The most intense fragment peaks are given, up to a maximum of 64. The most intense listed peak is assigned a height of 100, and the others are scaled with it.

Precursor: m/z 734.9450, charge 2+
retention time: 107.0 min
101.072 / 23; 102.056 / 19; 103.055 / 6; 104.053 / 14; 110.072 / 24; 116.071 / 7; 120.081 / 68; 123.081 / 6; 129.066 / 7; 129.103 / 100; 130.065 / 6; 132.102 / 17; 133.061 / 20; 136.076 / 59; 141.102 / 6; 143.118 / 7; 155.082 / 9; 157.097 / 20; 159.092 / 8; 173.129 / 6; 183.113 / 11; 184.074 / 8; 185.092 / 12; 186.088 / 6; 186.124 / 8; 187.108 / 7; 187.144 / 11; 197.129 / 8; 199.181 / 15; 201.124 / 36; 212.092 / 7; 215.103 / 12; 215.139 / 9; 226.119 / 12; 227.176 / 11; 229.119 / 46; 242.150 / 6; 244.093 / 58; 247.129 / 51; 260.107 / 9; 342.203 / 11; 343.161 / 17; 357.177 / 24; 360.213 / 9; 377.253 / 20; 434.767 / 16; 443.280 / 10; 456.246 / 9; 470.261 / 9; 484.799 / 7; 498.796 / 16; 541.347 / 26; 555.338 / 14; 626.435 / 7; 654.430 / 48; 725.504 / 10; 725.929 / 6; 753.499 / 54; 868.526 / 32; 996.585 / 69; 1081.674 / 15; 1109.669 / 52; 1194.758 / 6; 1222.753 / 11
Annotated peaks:
132.102 y1
247.129 y2
360.213 y3
541.347 b5
654.430 b6
753.499 b7
377.253 b7²⁺
868.526 b8
434.767 b8²⁺
996.585 b9
498.796 b9²⁺
1109.669 b10
555.338 b10²⁺
1222.753 b11
229.119 y2-H2O
342.203 y3-H2O
626.435 a6
725.504 a7
1081.674 a10
1194.758 a11
725.929 p-H2O²⁺
343.161 internal VDQ
357.177 internal DQL
456.246 internal LVDQ
470.261 internal DQLI
101.072 Imm-Q
Candidates:
1. ARSLLLVDQLIDL [99%]
PTMs: none
Monoisotopic mass: 1467.8661 Da
Backbone bonds with an ion: 8 of 12
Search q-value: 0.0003
Protein: AP2-associated protein kinase 1 (Aak1, Q3UHJ0)
Protein positions: 947-959

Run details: Species: Mus musculus. The sample: material: brain; strain: C57BL/KS; genotype: Lepr db/+; health: lean control; time: age 15 weeks. Note that the peptides were measured with no protease digestion. Ion dissociation was performed by HCD.